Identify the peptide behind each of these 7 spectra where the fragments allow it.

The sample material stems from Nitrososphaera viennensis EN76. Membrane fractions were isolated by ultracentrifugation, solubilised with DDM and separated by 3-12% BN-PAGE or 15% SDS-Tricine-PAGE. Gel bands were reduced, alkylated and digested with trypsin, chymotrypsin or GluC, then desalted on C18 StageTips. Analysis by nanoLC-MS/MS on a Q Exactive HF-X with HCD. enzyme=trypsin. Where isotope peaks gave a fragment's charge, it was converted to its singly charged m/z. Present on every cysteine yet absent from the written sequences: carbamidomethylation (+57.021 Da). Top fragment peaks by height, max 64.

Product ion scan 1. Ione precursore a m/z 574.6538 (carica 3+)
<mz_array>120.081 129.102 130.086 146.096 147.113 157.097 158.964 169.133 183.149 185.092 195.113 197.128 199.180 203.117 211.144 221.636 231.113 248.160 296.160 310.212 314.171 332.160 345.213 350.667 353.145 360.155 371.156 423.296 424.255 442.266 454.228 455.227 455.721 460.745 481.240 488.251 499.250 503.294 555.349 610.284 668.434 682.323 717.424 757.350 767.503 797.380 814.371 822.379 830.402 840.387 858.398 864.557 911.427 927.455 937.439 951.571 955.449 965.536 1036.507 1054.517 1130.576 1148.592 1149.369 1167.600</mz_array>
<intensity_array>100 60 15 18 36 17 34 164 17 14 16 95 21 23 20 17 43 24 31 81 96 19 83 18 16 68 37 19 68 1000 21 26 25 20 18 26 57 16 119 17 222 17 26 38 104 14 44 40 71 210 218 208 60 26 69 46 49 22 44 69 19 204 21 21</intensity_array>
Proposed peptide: [Delta:H(2)C(2)]-FGEKPDGTPVLIPPTK
Match confidence: 85%
Monoisotopic mass: 1720.9400 Da; From protein: Putative Copper binding protein, plastocyanin/azurin family (NVIE_014370, A0A060HJH3); Species: Nitrososphaera viennensis
Peak identities: 120.081 Imm-F, 129.102 y(1)-H2O, 130.086 y(1)-NH3, 146.096 a(1), 147.113 y(1), 169.133 int PV-CO, 183.149 int IP-CO, 195.113 int PP, 197.128 int PV, 203.117 a(2), 211.144 int IP, 221.636 y(4)++, 231.113 b(2), 248.160 y(2), 296.160 int PPT, 310.212 int PVL, 332.160 a(3), 345.213 y(3), 350.667 b(6)++, 360.155 b(3), 371.156 int PDGT, 423.296 int PVLI, 424.255 y(4)-H2O, 442.266 y(4), 488.251 b(4), 555.349 y(5), 668.434 y(6), 682.323 b(6)-H2O, 757.350 b(7), 767.503 y(7), 830.402 a(8), 840.387 b(8)-H2O, 858.398 b(8), 864.557 y(8), 927.455 a(9), 937.439 b(9)-H2O, 955.449 b(9), 1036.507 b(10)-H2O, 1054.517 b(10), 1167.600 b(11)

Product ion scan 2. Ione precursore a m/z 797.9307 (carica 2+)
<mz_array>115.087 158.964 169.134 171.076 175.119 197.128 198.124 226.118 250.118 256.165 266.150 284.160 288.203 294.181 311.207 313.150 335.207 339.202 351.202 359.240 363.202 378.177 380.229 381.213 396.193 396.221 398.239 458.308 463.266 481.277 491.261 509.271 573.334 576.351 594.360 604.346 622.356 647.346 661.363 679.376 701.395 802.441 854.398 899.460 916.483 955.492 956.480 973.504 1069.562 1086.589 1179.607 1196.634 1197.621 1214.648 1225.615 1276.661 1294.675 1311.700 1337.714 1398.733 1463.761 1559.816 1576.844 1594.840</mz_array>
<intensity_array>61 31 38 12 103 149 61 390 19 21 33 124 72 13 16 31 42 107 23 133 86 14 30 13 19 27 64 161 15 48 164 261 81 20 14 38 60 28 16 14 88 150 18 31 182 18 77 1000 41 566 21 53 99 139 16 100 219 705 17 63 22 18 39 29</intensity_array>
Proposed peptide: [Delta:H(2)C(2)]-LGSPQLGNTQDVALR
Match confidence: 75%
Peak identities: 169.134 a(2), 175.119 y(1), 197.128 b(2), 198.124 int PQ-CO, 226.118 int PQ, 256.165 a(3), 266.150 b(3)-H2O, 284.160 b(3), 288.203 y(2), 313.150 int SPQ, 339.202 int PQL, 359.240 y(3), 363.202 b(4)-H2O, 381.213 b(4), 396.221 int PQLG, 458.308 y(4), 481.277 a(5), 491.261 b(5)-H2O, 509.271 b(5), 573.334 y(5), 594.360 a(6), 604.346 b(6)-H2O, 622.356 b(6), 647.346 y(12)-H2O++, 661.363 b(7)-H2O, 679.376 b(7), 701.395 y(6), 802.441 y(7), 899.460 y(8)-NH3, 916.483 y(8), 955.492 y(9)-H2O, 956.480 y(9)-NH3, 973.504 y(9), 1069.562 y(10)-NH3, 1086.589 y(10), 1196.634 y(11)-H2O, 1197.621 y(11)-NH3, 1214.648 y(11), 1294.675 y(12)-NH3, 1311.700 y(12), 1398.733 y(13)

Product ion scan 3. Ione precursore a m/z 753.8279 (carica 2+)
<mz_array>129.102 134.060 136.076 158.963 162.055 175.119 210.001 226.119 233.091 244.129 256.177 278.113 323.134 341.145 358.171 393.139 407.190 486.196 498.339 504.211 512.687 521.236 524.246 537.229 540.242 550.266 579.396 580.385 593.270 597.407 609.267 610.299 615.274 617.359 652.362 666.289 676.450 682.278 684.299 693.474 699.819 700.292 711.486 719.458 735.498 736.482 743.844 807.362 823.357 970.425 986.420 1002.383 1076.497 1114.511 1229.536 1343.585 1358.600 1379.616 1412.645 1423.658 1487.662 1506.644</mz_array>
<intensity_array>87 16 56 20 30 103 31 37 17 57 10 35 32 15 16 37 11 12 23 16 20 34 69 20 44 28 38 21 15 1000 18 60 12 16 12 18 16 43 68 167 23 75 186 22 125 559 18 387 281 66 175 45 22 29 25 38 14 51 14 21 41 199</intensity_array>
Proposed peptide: YNDKYP[Oxidation]ADYADR
Match confidence: 60%
Peak identities: 136.076 Imm-Y, 175.119 y(1), 278.113 b(2), 358.171 int NDK, 393.139 b(3), 407.190 int DKY, 504.211 b(4)-NH3, 521.236 b(4), 524.246 y(4), 615.274 y(10)++, 666.289 b(5)-H2O, 684.299 b(5), 823.357 y(7), 986.420 y(8), 1114.511 y(9), 1229.536 y(10), 1343.585 y(11), 1506.644 precursor

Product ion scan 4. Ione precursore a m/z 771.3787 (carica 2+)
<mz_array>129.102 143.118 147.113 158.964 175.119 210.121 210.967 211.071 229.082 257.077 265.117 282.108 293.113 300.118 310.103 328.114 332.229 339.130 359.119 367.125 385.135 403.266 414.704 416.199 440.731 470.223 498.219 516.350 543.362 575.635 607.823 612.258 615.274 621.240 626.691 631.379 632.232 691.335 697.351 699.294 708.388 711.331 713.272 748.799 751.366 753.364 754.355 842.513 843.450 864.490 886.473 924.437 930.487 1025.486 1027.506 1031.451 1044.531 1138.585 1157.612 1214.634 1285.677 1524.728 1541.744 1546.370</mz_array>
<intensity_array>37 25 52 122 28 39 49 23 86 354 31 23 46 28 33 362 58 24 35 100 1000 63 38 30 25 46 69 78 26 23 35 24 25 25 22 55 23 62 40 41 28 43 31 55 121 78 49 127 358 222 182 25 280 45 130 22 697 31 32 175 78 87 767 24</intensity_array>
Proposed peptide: [Delta:H(2)C(2)]-DDAGINSPDDLAGKK
Match confidence: 85%
Monoisotopic mass: 1540.7369 Da; From protein: ABC uptake transporter, substrate-binding protein (NVIE_028050, A0A060HUG7); Species: Nitrososphaera viennensis
Peak identities: 129.102 y(1)-H2O, 147.113 y(1), 229.082 a(2), 257.077 b(2), 300.118 a(3), 310.103 b(3)-H2O, 328.114 b(3), 332.229 y(3), 367.125 b(4)-H2O, 385.135 b(4), 403.266 y(4), 470.223 a(5), 498.219 b(5), 516.350 y(5), 607.823 y(12)++, 612.258 b(6), 631.379 y(6), 699.294 b(7), 843.450 y(8), 930.487 y(9), 1027.506 y(10)-NH3, 1044.531 y(10), 1157.612 y(11), 1214.634 y(12), 1285.677 y(13), 1541.744 precursor

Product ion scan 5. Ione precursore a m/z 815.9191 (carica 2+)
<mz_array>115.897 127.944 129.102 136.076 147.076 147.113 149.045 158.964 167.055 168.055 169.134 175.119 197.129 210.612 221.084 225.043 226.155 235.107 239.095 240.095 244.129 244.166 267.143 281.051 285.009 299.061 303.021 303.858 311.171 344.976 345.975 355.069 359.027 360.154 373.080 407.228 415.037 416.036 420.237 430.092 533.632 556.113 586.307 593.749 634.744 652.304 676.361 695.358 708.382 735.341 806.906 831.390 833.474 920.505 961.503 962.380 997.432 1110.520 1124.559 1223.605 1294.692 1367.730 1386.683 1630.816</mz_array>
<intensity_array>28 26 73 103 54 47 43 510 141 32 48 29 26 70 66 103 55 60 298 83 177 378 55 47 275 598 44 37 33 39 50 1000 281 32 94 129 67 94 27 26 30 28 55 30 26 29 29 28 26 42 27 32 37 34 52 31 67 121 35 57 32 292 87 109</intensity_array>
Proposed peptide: DFPVNHSEAIIYPK selected as M+1
Match confidence: 99%
Monoisotopic mass: 1628.8199 Da; From protein: Putative Rieske 2Fe-2S domain cytochrome b6-f complex iron-sulfur subunit (petC, A0A060HFV1); Species: Nitrososphaera viennensis
Peak identities: 129.102 y(1)-H2O, 136.076 Imm-Y, 147.113 y(1), 226.155 y(2)-H2O, 235.107 a(2), 244.166 y(2), 311.171 int PVN, 360.154 b(3), 407.228 y(3), 586.307 y(10)++, 806.906 precursor-NH3++, 833.474 y(7), 920.505 y(8), 997.432 b(9), 1110.520 b(10), 1223.605 b(11), 1367.730 y(12)

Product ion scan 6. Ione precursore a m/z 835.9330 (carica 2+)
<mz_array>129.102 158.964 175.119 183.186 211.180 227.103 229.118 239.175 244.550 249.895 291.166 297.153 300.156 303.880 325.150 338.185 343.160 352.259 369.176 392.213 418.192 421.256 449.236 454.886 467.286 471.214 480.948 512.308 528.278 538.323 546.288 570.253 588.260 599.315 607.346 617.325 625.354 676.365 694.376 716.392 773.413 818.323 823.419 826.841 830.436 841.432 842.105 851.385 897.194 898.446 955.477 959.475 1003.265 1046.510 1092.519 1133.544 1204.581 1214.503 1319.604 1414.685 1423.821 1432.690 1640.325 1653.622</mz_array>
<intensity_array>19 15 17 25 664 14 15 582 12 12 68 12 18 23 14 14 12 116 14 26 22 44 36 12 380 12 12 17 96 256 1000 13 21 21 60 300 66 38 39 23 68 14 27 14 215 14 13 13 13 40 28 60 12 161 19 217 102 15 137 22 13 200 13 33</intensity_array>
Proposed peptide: [Delta:H(2)C(2)]-VILDASSEGGVAPGTSGK
Match confidence: 85%
Monoisotopic mass: 1669.8523 Da; From protein: CARDB domain-containing protein (NVIE_028570, A0A060HUM0); Species: Nitrososphaera viennensis
Peak identities: 129.102 y(1)-H2O, 211.180 a(2), 229.118 int LD, 239.175 b(2), 291.166 y(3), 300.156 int LDA, 343.160 int EGGV, 352.259 b(3), 392.213 y(4), 449.236 y(5), 467.286 b(4), 528.278 y(6)-H2O, 538.323 b(5), 546.288 y(6), 599.315 y(7)-H2O, 607.346 b(6)-H2O, 617.325 y(7), 625.354 b(6), 694.376 b(7)-H2O, 716.392 y(8), 773.413 y(9), 823.419 b(8)-H2O, 830.436 y(10), 841.432 b(8), 898.446 b(9), 955.477 b(10), 959.475 y(11), 1046.510 y(12), 1133.544 y(13), 1204.581 y(14), 1319.604 y(15), 1414.685 y(16)-H2O, 1432.690 y(16)

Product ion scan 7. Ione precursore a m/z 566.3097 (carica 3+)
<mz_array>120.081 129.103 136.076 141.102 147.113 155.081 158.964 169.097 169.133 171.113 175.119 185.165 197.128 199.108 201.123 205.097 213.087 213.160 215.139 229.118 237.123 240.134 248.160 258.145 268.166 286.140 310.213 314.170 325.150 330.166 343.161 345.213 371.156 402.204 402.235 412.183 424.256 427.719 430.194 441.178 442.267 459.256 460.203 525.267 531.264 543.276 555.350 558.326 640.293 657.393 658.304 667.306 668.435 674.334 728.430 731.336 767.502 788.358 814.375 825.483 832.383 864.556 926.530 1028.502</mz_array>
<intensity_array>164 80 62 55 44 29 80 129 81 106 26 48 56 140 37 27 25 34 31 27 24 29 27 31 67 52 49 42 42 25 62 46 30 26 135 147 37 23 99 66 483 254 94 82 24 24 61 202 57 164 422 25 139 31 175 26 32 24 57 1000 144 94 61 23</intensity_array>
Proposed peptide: [Delta:H(2)C(2)]-TASGSIDITPAVVGPGTK
Match confidence: 85%
Monoisotopic mass: 1695.9043 Da; From protein: Uncharacterized protein (NVIE_016740, A0A060HS03); Species: Nitrososphaera viennensis
Peak identities: 129.103 y(1)-H2O, 141.102 int PA-CO, 147.113 y(1), 155.081 int GP, 169.097 int PA, 171.113 a(2), 197.128 int IT-H2O, 199.108 b(2), 201.123 int SI, 215.139 int IT, 229.118 int ID, 248.160 y(2), 258.145 a(3), 268.166 int PAV, 286.140 b(3), 325.150 b(4)-H2O, 330.166 int DIT, 343.161 b(4), 402.235 y(4), 412.183 b(5)-H2O, 424.256 int PAVVG, 430.194 b(5), 459.256 y(5), 525.267 b(6)-H2O, 543.276 b(6), 558.326 y(6), 640.293 b(7)-H2O, 657.393 y(7), 658.304 b(7), 728.430 y(8), 825.483 y(9), 926.530 y(10)